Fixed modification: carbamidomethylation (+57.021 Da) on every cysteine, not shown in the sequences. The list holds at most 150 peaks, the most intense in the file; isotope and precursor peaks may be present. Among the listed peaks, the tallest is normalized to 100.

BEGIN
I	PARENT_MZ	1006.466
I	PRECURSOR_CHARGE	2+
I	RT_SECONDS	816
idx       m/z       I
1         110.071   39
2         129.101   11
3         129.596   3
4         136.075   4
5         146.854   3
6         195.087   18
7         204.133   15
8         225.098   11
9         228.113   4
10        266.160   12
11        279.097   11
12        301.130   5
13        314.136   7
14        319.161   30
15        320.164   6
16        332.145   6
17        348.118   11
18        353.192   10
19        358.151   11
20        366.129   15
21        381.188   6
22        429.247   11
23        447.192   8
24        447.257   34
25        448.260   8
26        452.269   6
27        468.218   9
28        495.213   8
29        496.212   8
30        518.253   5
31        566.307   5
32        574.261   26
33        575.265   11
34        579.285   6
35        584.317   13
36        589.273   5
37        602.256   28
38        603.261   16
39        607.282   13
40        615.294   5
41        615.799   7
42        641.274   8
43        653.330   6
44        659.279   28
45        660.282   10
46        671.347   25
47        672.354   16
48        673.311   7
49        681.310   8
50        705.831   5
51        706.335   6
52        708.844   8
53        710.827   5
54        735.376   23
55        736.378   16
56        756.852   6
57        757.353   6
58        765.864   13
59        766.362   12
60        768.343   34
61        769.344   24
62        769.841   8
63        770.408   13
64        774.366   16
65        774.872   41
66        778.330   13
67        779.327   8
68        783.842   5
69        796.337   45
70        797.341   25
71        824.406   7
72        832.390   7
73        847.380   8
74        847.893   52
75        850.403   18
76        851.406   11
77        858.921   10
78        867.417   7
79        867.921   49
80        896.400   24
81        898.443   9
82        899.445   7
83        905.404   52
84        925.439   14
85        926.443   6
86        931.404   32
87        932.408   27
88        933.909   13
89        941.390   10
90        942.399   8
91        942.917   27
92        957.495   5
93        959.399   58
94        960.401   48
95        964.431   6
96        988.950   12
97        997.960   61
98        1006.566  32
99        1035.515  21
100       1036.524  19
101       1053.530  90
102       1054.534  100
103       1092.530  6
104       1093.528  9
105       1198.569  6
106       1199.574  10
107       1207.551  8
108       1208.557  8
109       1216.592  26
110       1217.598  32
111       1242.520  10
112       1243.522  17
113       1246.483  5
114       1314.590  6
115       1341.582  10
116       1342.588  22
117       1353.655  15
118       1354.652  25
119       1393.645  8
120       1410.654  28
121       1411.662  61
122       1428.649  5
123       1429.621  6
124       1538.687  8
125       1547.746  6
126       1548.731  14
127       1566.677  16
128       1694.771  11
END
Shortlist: {"YDSVHGHYPGEVSHKDGK": 0.99}
Matched intensity: 65% | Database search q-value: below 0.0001 | Protein: Glyceraldehyde-3-phosphate dehydrogenase (GAPDH1, A0A125YJ40) | Residues: 197-214 | Neutral mass: 2010.917 Da | Order taken from the database: Y1-D2, P9-E11, G17-K18
Interpreted peaks: 110.071 immonium H, 129.101 y1-H2O, 136.075 immonium Y, 195.087 int. HG, 204.133 y2, 225.098 int. SH, 266.160 int. HK, 279.097 b2, 301.130 int. HY, 319.161 y3, 320.164 y3 13C, 332.145 int. HGH, 348.118 b3-H2O, 353.192 int. SHK, 358.151 int. GHY, 366.129 b3, 381.188 int. HKD, 429.247 y4-H2O, 447.192 b4-H2O, 447.257 y4, 448.260 y4 13C, 468.218 int. SHKD, 495.213 int. HGHY, 566.307 y5-H2O, 574.261 a5, 575.265 a5 13C, 584.317 y5, 602.256 b5, 603.261 b5 13C, 607.282 int. PGEVSH, 641.274 b6-H2O, 653.330 y6-H2O, 659.279 b6, 660.282 b6 13C, 671.347 y6, 672.354 y6 13C, 705.831 y13++, 706.335 y13++ 13C, 765.864 y14-NH3++, 766.362 y14-NH3++ 13C, 768.343 a7, 769.344 a7 13C, 770.408 y7, 774.366 y14++, 778.330 b7-H2O, 779.327 b7-H2O 13C, 796.337 b7, 797.341 b7 13C, 847.380 b15++, 867.417 y16++, 896.400 b16-NH3++, 931.404 a8, 932.408 a8 13C, 941.390 b8-H2O, 942.399 b8-H2O 13C, 959.399 b8, 960.401 b8 13C, 997.960 precursor-NH3++, 1035.515 y10-H2O, 1036.524 y10-H2O 13C, 1053.530 y10, 1054.534 y10 13C, 1198.569 y11-H2O, 1199.574 y11-NH3, 1216.592 y11, 1217.598 y11 13C, 1242.520 b11, 1341.582 b12, 1353.655 y12, 1393.645 y13-NH3, 1410.654 y13, 1547.746 y14

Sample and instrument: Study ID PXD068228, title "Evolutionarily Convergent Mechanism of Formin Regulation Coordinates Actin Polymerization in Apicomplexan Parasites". Origin (species): Toxoplasma gondii ME49. Experimental condition: strain: ME49; extract: in-gel tryptic digest. Protein digestion was performed with trypsin. Note that the instrument was Orbitrap Eclipse.